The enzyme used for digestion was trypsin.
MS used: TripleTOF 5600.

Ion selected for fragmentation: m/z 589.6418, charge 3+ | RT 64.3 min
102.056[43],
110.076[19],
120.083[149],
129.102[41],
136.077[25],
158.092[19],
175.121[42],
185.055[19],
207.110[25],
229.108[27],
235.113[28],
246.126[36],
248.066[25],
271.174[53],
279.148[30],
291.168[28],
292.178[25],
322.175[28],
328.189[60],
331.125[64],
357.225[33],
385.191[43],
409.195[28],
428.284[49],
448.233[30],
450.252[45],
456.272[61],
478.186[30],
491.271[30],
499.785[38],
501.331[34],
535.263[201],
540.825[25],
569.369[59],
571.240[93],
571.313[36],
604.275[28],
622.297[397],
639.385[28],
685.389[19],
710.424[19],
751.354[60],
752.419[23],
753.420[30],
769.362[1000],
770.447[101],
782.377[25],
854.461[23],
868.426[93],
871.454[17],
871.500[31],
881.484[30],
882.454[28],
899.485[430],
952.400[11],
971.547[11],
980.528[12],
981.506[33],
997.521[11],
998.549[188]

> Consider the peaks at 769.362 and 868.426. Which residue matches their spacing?
A gap of 99.064 fits valine (V), residue mass 99.068.

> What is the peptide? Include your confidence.
KLDVISNEVFSSC[+57.0215]LR
Assignment confidence: 99%

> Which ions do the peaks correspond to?
immonium E at 102.056 | immonium F at 120.083 | y1-NH3 at 158.092 | y1 at 175.121 | y2-NH3 at 271.174 | internal-LDV at 328.189 | internal-SNE at 331.125 | y6 2+ at 385.191 | y3 at 448.233 | b8 2+ at 450.252 | b9-NH3 2+ at 491.271 | b9 2+ at 499.785 | y4 at 535.263 | b5 at 569.369 | y5-H2O at 604.275 | y5 at 622.297 | y6-H2O at 751.354 | b7-H2O at 752.419 | b7-NH3 at 753.420 | y6 at 769.362 | b7 at 770.447 | y7 at 868.426 | b8-H2O at 881.484 | b8-NH3 at 882.454 | b8 at 899.485 | b9-H2O at 980.528 | b9-NH3 at 981.506 | b9 at 998.549

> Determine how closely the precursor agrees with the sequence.
Expected m/z 589.6417; deviation +0.2 ppm.

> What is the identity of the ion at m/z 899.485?
m/z 899.485 is due to b8, that is, the first 8 residues (KLDVISNE), charge 1+.

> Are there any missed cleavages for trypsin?
1 found, after K1.